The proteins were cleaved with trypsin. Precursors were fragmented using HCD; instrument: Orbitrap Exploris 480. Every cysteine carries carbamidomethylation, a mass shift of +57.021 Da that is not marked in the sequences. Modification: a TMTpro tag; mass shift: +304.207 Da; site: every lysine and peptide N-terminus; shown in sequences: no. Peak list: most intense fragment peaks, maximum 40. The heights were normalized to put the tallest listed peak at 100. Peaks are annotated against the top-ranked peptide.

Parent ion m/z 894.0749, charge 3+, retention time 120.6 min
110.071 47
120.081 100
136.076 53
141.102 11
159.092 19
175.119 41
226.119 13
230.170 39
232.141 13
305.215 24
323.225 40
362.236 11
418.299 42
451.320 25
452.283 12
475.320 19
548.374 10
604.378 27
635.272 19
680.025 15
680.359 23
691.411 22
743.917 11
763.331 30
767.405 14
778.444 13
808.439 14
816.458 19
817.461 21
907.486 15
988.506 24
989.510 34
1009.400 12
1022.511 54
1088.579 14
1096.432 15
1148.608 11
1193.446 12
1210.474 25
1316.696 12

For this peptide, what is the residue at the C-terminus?
R, that is, arginine.

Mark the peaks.
* 175.119 = y1 +R
* 232.141 = y2 +G
* 635.272 = y5 +GCW
* 763.331 = y7 +GA
* 1009.400 = y9 +DM
* 1096.432 = y10 +S
* 1210.474 = y11 +N
* 418.299 = b1 +L
* 604.378 = b2 +W
* 691.411 = b3 +S
* 778.444 = b4 +S
* 907.486 = b5 +E
* 1022.511 = b6 +D
* 1193.446 = y11-NH3
* 120.081 = imm. F
* 159.092 = imm. W
* 305.215 = cleaved tag

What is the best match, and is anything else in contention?
1. LWSSEDFSTLNSDMGAGCWGR [near certain, 99%]

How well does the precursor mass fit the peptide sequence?
Computed m/z 894.0746, giving +0.4 ppm error.

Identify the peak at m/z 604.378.
m/z 604.378 represents b2, namely the first 2 residues (LW), charge 1+.

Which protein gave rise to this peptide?
Galactocerebrosidase (GALC, P54803), residues 270 to 290.